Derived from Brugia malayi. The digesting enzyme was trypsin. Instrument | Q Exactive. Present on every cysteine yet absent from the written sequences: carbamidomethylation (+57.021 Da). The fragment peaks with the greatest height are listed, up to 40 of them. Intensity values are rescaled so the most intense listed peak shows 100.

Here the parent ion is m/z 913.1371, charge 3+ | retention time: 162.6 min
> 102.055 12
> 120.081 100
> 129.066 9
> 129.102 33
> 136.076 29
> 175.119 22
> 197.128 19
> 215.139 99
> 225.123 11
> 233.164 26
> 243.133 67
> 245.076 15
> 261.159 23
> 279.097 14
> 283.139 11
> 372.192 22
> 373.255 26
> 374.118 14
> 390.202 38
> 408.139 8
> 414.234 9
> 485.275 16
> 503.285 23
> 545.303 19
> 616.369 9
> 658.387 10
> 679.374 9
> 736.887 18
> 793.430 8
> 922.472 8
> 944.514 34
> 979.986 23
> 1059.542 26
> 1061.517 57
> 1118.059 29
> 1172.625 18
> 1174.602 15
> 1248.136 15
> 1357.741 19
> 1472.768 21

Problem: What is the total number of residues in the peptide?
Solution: A total of 24 residues.

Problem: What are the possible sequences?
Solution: EIFLLYDEELDGKIDGTQIGDVVR
Confidence: 99%
Other contenders: nothing close

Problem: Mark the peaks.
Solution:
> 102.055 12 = a1
> 120.081 100 = imm F
> 129.066 9 = ?
> 129.102 33 = ?
> 136.076 29 = imm Y
> 175.119 22 = y1
> 197.128 19 = ?
> 215.139 99 = a2
> 225.123 11 = b2-H2O
> 233.164 26 = int(IF-CO)
> 243.133 67 = b2
> 245.076 15 = int(DE)
> 261.159 23 = int(IF)
> 279.097 14 = int(YD)
> 283.139 11 = ?
> 372.192 22 = b3-H2O
> 373.255 26 = y3
> 374.118 14 = int(DEE)
> 390.202 38 = b3
> 408.139 8 = int(YDE)
> 414.234 9 = int(LDGK)
> 485.275 16 = b4-H2O
> 503.285 23 = b4
> 545.303 19 = y5
> 616.369 9 = b5
> 658.387 10 = y6
> 679.374 9 = y13(2+)
> 736.887 18 = y14(2+)
> 793.430 8 = y15(2+)
> 922.472 8 = y17(2+)
> 944.514 34 = y9
> 979.986 23 = y18(2+)
> 1059.542 26 = y10
> 1061.517 57 = y19(2+)
> 1118.059 29 = y20(2+)
> 1172.625 18 = y11
> 1174.602 15 = y21(2+)
> 1248.136 15 = y22(2+)
> 1357.741 19 = y13
> 1472.768 21 = y14

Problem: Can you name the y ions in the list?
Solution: y1, y3, y5, y6, y9, y10, y11, y13, y14, y15, y17, y18, y19, y20, y21 and y22.

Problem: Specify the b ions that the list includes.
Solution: b2, b3, b4 and b5.